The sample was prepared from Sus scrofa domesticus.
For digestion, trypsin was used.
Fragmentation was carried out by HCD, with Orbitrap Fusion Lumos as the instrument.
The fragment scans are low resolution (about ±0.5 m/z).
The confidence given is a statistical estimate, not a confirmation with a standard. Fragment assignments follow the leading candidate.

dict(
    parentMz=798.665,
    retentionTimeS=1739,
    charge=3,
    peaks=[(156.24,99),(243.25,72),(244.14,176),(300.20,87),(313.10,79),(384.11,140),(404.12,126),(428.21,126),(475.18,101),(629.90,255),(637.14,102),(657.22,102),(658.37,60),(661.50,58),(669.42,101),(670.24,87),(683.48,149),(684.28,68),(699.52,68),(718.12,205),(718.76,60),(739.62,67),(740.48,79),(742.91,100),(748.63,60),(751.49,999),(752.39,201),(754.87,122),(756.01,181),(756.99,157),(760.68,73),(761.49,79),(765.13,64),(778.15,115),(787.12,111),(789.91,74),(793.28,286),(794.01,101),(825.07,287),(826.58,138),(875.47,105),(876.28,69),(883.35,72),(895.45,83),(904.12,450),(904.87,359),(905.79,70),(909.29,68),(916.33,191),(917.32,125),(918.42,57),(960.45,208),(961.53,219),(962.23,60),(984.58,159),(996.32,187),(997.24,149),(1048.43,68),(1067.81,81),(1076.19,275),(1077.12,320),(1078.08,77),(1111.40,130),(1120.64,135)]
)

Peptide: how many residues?
Number of residues: 22.

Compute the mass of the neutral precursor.
First m/z − 1.00728, then × 3: 2392.973 Da.

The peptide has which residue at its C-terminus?
H, histidine.

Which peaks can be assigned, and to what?
156.24 -> y1, 243.25 -> y2, 244.14 -> b2, 300.20 -> y3, 404.12 -> b3, 428.21 -> y5, 475.18 -> b4, 657.22 -> y7, 683.48 -> b12(2+), 718.76 -> y13-H2O(2+), 825.07 -> y15(2+), 875.47 -> y16(2+), 883.35 -> b8, 904.12 -> y17(2+), 916.33 -> y9, 917.32 -> y9 isotope, 960.45 -> y18(2+), 996.32 -> y19(2+), 1076.19 -> y20(2+)

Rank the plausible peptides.
1) DQC[Carbamidomethyl]ALGTHGC[Carbamidomethyl]QHIC[Carbamidomethyl]VNDGAGSH 0.99

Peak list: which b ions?
b2, b3, b4, b8 and b12.

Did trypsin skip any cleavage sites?
No site was missed.